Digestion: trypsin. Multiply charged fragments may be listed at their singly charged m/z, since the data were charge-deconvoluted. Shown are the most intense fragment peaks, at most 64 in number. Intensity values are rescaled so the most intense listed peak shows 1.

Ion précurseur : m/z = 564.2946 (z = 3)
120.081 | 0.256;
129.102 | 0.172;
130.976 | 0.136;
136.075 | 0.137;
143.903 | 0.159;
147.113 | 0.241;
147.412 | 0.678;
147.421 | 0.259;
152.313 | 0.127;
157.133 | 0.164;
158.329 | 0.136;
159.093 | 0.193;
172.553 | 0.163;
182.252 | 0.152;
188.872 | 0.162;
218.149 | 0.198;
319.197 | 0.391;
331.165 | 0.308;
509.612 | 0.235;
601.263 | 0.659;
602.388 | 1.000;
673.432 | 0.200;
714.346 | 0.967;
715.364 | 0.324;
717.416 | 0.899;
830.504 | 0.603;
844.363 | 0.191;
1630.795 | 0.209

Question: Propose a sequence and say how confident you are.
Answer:
  TPWTDLM(+15.99)LDGLITAK [very high, 99%]

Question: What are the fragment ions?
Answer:
- 129.102: y1-18
- 147.113: y1
- 159.093: imm W
- 218.149: y2
- 319.197: y3
- 601.263: b5
- 602.388: y6
- 714.346: b6
- 717.416: y7
- 830.504: y8

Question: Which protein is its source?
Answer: Glycylpeptide N-tetradecanoyltransferase (LOC118279516, A0A2H1WVX7, Spodoptera frugiperda), residues 404 to 418.